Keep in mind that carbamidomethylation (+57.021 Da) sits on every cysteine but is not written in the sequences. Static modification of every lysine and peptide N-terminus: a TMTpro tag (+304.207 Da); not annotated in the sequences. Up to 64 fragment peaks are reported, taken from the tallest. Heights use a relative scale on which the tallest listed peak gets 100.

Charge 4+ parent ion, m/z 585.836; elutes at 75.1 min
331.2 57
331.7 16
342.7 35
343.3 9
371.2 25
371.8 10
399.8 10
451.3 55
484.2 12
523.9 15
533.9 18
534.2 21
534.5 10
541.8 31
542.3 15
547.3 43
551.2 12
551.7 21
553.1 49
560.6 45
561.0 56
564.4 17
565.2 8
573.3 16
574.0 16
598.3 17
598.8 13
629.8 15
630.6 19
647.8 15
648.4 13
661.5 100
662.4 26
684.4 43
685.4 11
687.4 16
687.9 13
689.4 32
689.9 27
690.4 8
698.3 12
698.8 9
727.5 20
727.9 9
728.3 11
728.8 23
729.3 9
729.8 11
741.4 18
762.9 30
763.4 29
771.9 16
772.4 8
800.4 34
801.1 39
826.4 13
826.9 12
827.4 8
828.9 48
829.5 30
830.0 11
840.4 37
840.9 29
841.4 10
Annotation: 451.3 [y1] | 564.4 [y2] | 661.5 [y3] | 573.3 [y7 2+] | 629.8 [y8 2+] | 687.4 [y9 2+] | 800.4 [y11 2+] | 828.9 [y12 2+] | 553.1 [y12 3+] | 547.3 [b2] | 684.4 [b3] | 342.7 [b3 2+] | 741.4 [b4] | 541.8 [b7 2+] | 598.3 [b8 2+] | 647.8 [b9 2+] | 698.3 [b10 2+] | 771.9 [b11 2+] | 840.4 [b12 2+] | 565.2 [y2 isotope] | 662.4 [y3 isotope] | 685.4 [b3 isotope]
Possible peptides:
1. IEHGPEDLVTFHPIK (prob. 0.99)
Molecular formula: C96[13C]14H172N22[15N]4O29; Theoretical neutral mass: 2339.3135 Da; Intensity explained: 45%; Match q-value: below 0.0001; Protein: Streptogrisin-C (Serine protease C) (SGPC) (KY5_0717, A0A291Q2M1); Observed mass: 2339.315 Da

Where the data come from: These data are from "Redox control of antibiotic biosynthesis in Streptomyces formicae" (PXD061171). Organism: Streptomyces formicae. The sample: material: whole-cell biomass; medium: SFM agar; time: 5 days growth. Protease used: trypsin. Instrument = Orbitrap Eclipse; fragmentation = CID. Fragment tolerance: 0.5 m/z.